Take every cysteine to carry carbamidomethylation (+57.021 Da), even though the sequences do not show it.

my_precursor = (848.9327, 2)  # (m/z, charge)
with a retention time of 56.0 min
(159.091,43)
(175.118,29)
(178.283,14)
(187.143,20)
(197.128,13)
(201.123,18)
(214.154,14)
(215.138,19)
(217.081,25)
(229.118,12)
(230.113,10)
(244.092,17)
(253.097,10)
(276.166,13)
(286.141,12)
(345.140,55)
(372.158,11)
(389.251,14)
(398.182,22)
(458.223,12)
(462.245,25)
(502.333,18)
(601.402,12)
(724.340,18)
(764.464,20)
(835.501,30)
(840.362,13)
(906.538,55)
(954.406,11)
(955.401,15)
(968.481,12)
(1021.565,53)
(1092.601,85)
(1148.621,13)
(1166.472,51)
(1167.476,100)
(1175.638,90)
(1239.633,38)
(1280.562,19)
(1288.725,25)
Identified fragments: no assignments
What it could be: unidentified
Measured neutral mass: 1695.851 Da

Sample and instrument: Proteolysis: trypsin. Spectra were acquired on Orbitrap Fusion Lumos.